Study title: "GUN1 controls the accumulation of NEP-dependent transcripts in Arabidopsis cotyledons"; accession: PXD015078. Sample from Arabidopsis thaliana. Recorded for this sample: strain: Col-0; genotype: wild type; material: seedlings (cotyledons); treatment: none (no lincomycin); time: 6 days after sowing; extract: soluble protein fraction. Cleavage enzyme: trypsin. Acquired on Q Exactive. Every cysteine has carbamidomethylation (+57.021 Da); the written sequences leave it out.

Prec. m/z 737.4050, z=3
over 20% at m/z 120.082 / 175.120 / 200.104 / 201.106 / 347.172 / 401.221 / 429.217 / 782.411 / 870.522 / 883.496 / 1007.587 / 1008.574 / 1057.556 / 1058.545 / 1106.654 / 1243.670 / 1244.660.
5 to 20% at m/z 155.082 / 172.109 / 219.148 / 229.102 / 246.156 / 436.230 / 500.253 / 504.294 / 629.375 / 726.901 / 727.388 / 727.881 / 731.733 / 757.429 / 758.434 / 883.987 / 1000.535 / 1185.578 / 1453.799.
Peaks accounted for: 120.082 imm(F) | 172.109 a2 | 175.120 y1 | 200.104 b2 | 246.156 y2 | 347.172 b3 | 429.217 b4-NH3 | 500.253 b5-NH3 | 504.294 y9^2+ | 629.375 y6 | 726.901 y13^2+ | 727.388 b13^2+ | 731.733 precursor-NH3^3+ | 757.429 y7 | 758.434 b7 | 782.411 b14-H2O^2+ | 870.522 y8 | 1007.587 y9 | 1106.654 y10 | 1453.799 b13
Likeliest peptide: QAFVAIQSCVVHLQNVGLAR (0.99)
Molecular formula: C97H160N30O27S
Calculated mass: 2209.1790 Da
Precursor mass error: +6.4 ppm
Bonds covered: 10 of 19
Precursor neutral mass: 2209.193 Da